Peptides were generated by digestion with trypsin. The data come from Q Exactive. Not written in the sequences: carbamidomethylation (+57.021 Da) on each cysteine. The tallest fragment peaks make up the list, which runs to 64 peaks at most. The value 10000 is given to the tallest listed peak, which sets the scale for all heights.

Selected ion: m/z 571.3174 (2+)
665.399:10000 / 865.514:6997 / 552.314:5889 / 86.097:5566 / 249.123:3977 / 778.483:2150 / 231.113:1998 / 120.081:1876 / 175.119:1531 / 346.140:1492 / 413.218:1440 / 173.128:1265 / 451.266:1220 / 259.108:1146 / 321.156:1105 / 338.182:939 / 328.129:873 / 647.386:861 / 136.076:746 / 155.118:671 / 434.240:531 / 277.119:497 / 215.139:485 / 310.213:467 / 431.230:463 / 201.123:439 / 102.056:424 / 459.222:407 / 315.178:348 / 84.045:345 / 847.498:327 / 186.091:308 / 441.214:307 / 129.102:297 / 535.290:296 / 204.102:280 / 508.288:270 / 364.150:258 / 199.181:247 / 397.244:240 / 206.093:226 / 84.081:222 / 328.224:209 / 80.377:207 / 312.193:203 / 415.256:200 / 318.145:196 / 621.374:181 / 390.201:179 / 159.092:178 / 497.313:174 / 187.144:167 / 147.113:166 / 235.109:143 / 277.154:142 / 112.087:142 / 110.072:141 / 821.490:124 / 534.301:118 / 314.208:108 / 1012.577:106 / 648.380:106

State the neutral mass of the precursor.
1140.620 Da. Working: subtract the proton mass 1.00728 from the m/z, then multiply by 2.

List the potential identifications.
EFSILTLYR [confident, 99%]

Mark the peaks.
immonium E-H2O at 84.045, immonium L/I at 86.097, a1 at 102.056, immonium R-NH3 at 112.087, immonium F at 120.081, immonium Y at 136.076, int SI-CO at 173.128, y1 at 175.119, int LT-CO at 187.144, int SI at 201.123, int LT at 215.139, int FS at 235.109, a2 at 249.123, b2-H2O at 259.108, b2 at 277.119, int LY at 277.154, int ILT-H2O at 310.213, int SIL at 314.208, y2-NH3 at 321.156, int ILT at 328.224, y2 at 338.182, b3-H2O at 346.140, b3 at 364.150, int SILT at 415.256, y3-NH3 at 434.240, y3 at 451.266, b4-H2O at 459.222, y4-H2O at 534.301, y4-NH3 at 535.290, y4 at 552.314, y5-H2O at 647.386, y5 at 665.399, y6 at 778.483, y7-H2O at 847.498, y7 at 865.514, y8 at 1012.577